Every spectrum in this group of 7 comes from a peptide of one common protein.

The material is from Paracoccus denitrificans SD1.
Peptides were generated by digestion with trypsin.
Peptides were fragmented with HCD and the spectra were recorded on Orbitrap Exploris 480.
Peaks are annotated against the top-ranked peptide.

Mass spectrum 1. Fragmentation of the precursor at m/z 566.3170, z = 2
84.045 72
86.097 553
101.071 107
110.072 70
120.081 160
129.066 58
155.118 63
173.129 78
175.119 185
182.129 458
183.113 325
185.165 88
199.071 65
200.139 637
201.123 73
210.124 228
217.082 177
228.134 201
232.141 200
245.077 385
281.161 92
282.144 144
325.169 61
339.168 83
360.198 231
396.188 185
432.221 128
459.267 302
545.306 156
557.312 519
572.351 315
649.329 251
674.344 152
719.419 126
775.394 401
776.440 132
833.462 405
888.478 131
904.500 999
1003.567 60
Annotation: 175.119: y1+, 232.141: y2+, 360.198: y3+, 459.267: y4+, 572.351: y5+, 719.419: y6+, 776.440: y7+, 833.462: y8+, 904.500: y9+, 1003.567: y10+, 228.134: b2+, 210.124: b2-H2O+, 281.161: b3-H2O+, 282.144: b3-NH3+, 339.168: b4-NH3+, 396.188: b5-NH3+, 101.071: a1+, 200.139: a2+, 557.312: parent-H2O++, 129.066: int. AG, 84.045: imm(Q-NH3), 86.097: imm(L/I), 120.081: imm(F)
Proposed sequence: QVAGGFLVQGR (99%)

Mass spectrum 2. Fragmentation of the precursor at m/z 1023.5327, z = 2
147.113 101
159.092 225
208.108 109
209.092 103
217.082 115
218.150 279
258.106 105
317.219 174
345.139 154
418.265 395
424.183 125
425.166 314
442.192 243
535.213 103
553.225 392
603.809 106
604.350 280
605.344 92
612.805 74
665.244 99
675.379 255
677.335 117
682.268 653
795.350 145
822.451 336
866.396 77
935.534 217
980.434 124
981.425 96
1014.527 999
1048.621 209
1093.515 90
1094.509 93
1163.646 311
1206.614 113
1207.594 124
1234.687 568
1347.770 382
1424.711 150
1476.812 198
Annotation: 147.113: y1+, 218.150: y2+, 317.219: y3+, 418.265: y4+, 604.350: y5+, 675.379: y6+, 822.451: y7+, 935.534: y8+, 1048.621: y9+, 1163.646: y10+, 1234.687: y11+, 1347.770: y12+, 1476.812: y13+, 442.192: b4+, 208.108: b2-H2O+, 209.092: b2-NH3+, 424.183: b4-H2O+, 425.166: b4-NH3+, 553.225: b5-NH3+, 682.268: b6-NH3+, 795.350: b7-NH3+, 866.396: b8-NH3+, 980.434: b9-H2O+, 981.425: b9-NH3+, 1093.515: b10-H2O+, 1094.509: b10-NH3+, 1207.594: b11-NH3+, 1424.711: b13-H2O+, 1014.527: parent-H2O++, 217.082: int. TD, 345.139: int. TDQ, 159.092: imm(W)
Proposed sequence: QPTDQELADLLFAWTVAK (99%)

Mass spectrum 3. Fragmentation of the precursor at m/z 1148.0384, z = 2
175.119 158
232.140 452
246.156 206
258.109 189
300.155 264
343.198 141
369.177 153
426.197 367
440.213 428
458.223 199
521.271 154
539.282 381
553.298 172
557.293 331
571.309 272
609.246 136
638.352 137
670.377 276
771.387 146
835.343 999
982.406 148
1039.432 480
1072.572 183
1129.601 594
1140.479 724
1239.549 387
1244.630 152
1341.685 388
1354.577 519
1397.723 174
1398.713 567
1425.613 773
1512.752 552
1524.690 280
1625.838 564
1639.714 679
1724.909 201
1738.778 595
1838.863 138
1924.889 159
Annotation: 175.119: y1+, 232.140: y2+, 609.246: y5+, 835.343: y7+, 982.406: y8+, 1039.432: y9+, 1140.479: y10+, 1239.549: y11+, 1354.577: y12+, 1425.613: y13+, 1524.690: y14+, 1639.714: y15+, 1738.778: y16+, 1924.889: y18+, 258.109: b3+, 458.223: b5+, 557.293: b6+, 771.387: b8+, 440.213: b5-H2O+, 539.282: b6-H2O+, 638.352: b7-H2O+
Proposed sequence: EAGLSVVDVADVTGFPEMMDGR (99%)

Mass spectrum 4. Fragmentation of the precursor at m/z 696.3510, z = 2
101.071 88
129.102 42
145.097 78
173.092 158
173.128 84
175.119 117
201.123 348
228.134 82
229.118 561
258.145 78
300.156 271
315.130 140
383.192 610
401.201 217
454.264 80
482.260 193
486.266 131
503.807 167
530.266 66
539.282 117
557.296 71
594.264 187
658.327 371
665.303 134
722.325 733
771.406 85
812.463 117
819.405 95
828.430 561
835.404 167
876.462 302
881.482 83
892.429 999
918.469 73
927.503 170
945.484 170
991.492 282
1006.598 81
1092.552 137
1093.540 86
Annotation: 175.119: y1+, 594.264: y5+, 665.303: y6+, 722.325: y7+, 835.404: y8+, 892.429: y9+, 991.492: y10+, 1092.552: y11+, 229.118: b2+, 300.156: b3+, 401.201: b4+, 557.296: b6+, 530.266: y5-CH4SO+, 658.327: y7-CH4SO+, 771.406: y8-CH4SO+, 828.430: y9-CH4SO+, 927.503: y10-CH4SO+, 383.192: b4-H2O+, 482.260: b5-H2O+, 539.282: b6-H2O+, 201.123: a2+, 145.097: int. AT-CO, 173.092: int. AT, 228.134: int. GIG, 258.145: int. TVG, 101.071: imm(Q)
Proposed sequence: DLATVGIGAGQM[Oxidation]SR (99%)

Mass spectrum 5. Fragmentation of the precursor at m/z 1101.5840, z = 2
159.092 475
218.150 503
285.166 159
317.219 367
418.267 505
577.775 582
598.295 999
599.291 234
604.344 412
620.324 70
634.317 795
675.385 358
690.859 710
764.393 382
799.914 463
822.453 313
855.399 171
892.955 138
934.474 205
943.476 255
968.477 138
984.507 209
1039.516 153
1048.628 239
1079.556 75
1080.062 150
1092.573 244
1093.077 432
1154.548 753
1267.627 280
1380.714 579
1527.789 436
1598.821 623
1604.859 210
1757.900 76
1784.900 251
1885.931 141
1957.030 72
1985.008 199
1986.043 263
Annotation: 218.150: y2+, 317.219: y3+, 418.267: y4+, 604.344: y5+, 675.385: y6+, 822.453: y7+, 1048.628: y9+, 1604.859: y14+, 285.166: b2+, 598.295: b5+, 855.399: b7+, 968.477: b8+, 1039.516: b9+, 1154.548: b10+, 577.775: b10++, 1267.627: b11+, 634.317: b11++, 1380.714: b12+, 690.859: b12++, 1527.789: b13+, 764.393: b13++, 1598.821: b14+, 799.914: b14++, 1784.900: b15+, 892.955: b15++, 1885.931: b16+, 943.476: b16++, 1985.008: b17+, 934.474: b16-H2O++, 984.507: b17-NH3++, 1957.030: a17+, 1092.573: parent-H2O++, 1093.077: parent-NH3++, 159.092: imm(W)
Proposed sequence: RQPTDQELADLLFAWTVAK (99%)

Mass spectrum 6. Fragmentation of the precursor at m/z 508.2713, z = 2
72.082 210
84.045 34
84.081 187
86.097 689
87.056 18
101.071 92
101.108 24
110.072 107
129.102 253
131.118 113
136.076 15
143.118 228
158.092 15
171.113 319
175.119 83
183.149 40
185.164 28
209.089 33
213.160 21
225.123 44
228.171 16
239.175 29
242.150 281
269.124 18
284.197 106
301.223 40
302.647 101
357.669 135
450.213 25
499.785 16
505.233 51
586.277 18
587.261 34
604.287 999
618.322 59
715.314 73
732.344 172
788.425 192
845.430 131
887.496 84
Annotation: 175.119: y1+, 450.213: y4+, 604.287: y6+, 302.647: y6++, 732.344: y7+, 845.430: y8+, 171.113: b2+, 284.197: b3+, 158.092: y1-NH3+, 586.277: y6-H2O+, 587.261: y6-NH3+, 715.314: y7-NH3+, 357.669: y7-H2O++, 143.118: a2+, 185.164: int. VI-CO, 213.160: int. VI, 242.150: int. IQ, 72.082: imm(V), 84.045: imm(Q-NH3), 86.097: imm(L/I), 101.071: imm(Q)
Proposed sequence: AVIQPGGSMR (99%)

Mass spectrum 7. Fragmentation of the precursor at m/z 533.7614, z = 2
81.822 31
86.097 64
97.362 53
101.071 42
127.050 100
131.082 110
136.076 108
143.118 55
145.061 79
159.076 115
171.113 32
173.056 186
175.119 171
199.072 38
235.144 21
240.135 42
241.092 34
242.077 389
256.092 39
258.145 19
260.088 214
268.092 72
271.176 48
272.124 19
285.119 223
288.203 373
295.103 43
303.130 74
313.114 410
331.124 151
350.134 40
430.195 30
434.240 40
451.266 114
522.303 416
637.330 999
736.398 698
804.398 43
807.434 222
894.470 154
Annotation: 175.119: y1+, 288.203: y2+, 451.266: y3+, 522.303: y4+, 637.330: y5+, 736.398: y6+, 807.434: y7+, 894.470: y8+, 173.056: b2+, 260.088: b3+, 331.124: b4+, 430.195: b5+, 271.176: y2-NH3+, 434.240: y3-NH3+, 242.077: b3-H2O+, 313.114: b4-H2O+, 145.061: a2+, 303.130: a4+, 131.082: int. SA-CO, 143.118: int. AV-CO, 159.076: int. SA, 171.113: int. AV, 240.135: int. SAV-H2O, 258.145: int. SAV, 350.134: int. DAY, 86.097: imm(L/I), 136.076: imm(Y)
Proposed sequence: GDSAVDAYLR (99%)

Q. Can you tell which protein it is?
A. Bifunctional purine biosynthesis protein PurH (purH, A1B5K8).

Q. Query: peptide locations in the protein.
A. EAGLSVVDVADVTGFPEMMDGR (46-67), GDSAVDAYLR (290-299), QVAGGFLVQGR (374-384), RQPTDQELADLLFAWTVAK (400-418), QPTDQELADLLFAWTVAK (401-418), DLATVGIGAGQMSR (430-443), AVIQPGGSMR (495-504).

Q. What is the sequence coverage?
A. The peptides include 86 of the 529 residues of the protein (16%).